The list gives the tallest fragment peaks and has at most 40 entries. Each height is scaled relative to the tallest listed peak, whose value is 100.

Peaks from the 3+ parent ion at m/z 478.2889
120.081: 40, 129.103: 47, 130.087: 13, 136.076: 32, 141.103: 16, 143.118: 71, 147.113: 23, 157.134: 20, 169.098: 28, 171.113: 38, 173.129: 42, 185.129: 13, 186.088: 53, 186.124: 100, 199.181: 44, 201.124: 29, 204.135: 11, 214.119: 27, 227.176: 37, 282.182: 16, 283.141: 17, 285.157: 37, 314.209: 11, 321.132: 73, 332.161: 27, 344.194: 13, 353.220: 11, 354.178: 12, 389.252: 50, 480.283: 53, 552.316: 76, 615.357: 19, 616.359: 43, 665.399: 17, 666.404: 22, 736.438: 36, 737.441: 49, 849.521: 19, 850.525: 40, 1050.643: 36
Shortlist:
- VANVSLLALYK[Carbamidomethyl]GK | fair, 75%
- something unlisted | speculative, 25%
Precursor neutral mass: 1431.845 Da
Marked peaks:
mz,ion
186.124,y2-H2O
552.316,y4
143.118,a2
389.252,y3
129.103,y1-H2O
171.113,b2
285.157,b3
736.438,y6
136.076,imm Y
147.113,y1
849.521,y7
665.399,y5
130.087,y1-NH3
204.135,y2
314.209,int SLL

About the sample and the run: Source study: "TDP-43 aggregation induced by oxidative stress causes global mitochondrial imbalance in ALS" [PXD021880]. The sample comes from Mus musculus. Digest: trypsin. For these measurements the instrument was Q Exactive HF. These are deconvoluted peaks, so an ion of higher charge, the precursor included, can appear at its 1+ m/z.